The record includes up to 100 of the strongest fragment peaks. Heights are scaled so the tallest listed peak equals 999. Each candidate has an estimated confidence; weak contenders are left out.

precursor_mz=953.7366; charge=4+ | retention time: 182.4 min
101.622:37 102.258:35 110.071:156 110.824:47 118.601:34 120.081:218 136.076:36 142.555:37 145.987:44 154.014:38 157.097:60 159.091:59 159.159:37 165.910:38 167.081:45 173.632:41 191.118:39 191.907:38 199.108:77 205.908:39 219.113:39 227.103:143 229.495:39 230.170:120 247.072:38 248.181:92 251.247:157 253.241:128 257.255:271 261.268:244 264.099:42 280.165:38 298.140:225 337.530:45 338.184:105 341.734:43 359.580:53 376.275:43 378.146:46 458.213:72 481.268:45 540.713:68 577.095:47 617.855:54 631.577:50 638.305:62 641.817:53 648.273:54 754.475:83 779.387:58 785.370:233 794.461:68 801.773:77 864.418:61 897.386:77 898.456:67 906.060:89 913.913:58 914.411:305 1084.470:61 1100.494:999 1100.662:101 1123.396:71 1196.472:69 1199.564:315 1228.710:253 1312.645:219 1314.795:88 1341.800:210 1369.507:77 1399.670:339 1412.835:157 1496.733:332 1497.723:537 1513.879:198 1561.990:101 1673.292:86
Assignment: [TMT6plex]-K[TMT6plex]WQAQQLATPEAFEDNPSLVWEFYHYR - 99%
Elemental formula: C173[13C]8H257N41[15N]2O48
Theoretical neutral mass: 3810.9200 Da
Error: -0.7 ppm
Explained intensity: 57%
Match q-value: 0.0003
Neutral mass: 3810.917 Da
What each peak is:
110.071: immonium H
120.081: immonium F
136.076: immonium Y
159.091: immonium W
191.118: int(AF-CO)
199.108: int(TP)
219.113: int(AF)
227.103: int(PE)
230.170: cleaved tag
298.140: int(PEA)
338.184: y2
458.213: y3-NH3
638.305: y4
785.370: y5
897.386: y6-NH3
914.411: y6
1100.494: y7
1100.662: b5
1199.564: y8
1228.710: b6
1312.645: y9
1341.800: b7
1399.670: y10
1412.835: b8
1496.733: y11
1513.879: b9

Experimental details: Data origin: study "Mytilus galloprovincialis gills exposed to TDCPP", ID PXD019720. organism=Mytilus galloprovincialis. Gill proteins extracted in urea/thiourea/CHAPS, pooled (4 gills), acetone-precipitated, reduced, alkylated, trypsin-digested, TMT6plex-labelled, high-pH reversed-phase fractionated (8 fractions); nanoLC-MS/MS on an LTQ Orbitrap Elite. Sample details: run type: fraction series; material: gills; mixed conditions: control, solvent control (acetone) and TDCPP 10 µg/L at 7 and 28 days; extract: high pH reversed-phase peptide fraction; fraction: fraction 6. The digestion used trypsin. The experiment used LTQ Orbitrap Elite as its mass spectrometer.